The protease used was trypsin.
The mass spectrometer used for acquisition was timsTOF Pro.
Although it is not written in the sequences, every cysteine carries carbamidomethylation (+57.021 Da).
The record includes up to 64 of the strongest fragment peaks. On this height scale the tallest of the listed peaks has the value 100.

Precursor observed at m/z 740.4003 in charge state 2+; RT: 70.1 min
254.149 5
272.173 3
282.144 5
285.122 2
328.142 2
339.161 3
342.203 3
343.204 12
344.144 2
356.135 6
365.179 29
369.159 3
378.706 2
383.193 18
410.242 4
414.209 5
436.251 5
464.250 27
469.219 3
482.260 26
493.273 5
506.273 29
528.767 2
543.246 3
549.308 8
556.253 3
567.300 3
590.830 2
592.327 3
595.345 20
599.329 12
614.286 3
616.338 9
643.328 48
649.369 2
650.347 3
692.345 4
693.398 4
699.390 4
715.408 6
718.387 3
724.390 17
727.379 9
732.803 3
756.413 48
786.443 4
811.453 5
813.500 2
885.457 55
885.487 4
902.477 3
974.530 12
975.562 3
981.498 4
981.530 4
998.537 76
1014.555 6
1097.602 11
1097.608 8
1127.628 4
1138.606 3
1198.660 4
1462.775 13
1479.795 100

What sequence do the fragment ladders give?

The neutral mass calculated from the precursor m/z 740.4003 and charge 2+ is 1478.786 Da.

y series, C-terminal residue first, counted from water plus a proton (19.018):
y2 272.173: +253.155 = a gap that may be P + R (this step gives no order)
y3 343.204: +71.031 = A
y4 506.273: +163.069 = Y
y5 643.328: +137.055 = H
y6 756.413: +113.085 = L/I
y7 885.457: +129.044 = E
y8 998.537: +113.080 = L/I
y9 1097.608: +99.071 = V
y10 1198.660: +101.052 = T
Remaining mass between the last y ion and MH+: 281.13 = a gap that this step does not resolve

b ladder as read from the N-terminus, with a proton (1.007) as the base:
b? 282.144: +281.137 = a gap that this step does not resolve
b? 383.193: +101.049 = T
b? 482.260: +99.067 = V
b? 595.345: +113.085 = L/I
b? 724.390: +129.045 = E
b? 974.530: +250.140 = a gap that may be H + L/I (this step gives no order)

Reading, N- to C-terminus: <gap 281.137>TVLELHYA<gap 253.155> (unresolved stretches are given as masses). Leu and Ile weigh the same, so both are written L.

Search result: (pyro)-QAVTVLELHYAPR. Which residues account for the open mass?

- (pyro)-QAV: calculated 281.138, observed 281.137
- PR: calculated 253.154, observed 253.155
Whole peptide: calculated 1478.788 Da, measured 1478.786.

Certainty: 0.99
Peak labels: 272.173 is y2 | 343.204 is y3 | 506.273 is y4 | 643.328 is y5 | 756.413 is y6 | 378.706 is y6++ | 885.457 is y7 | 998.537 is y8 | 1097.608 is y9 | 549.308 is y9++ | 1198.660 is y10 | 649.369 is y11++ | 282.144 is b3 | 383.193 is b4 | 482.260 is b5 | 595.345 is b6 | 724.390 is b7 | 974.530 is b9 | 590.830 is y10-H2O++ | 365.179 is b4-H2O | 464.250 is b5-H2O | 254.149 is a3 | 1479.795 is parent | 342.203 is VLE internal | 469.219 is HYAP internal | 493.273 is LELH internal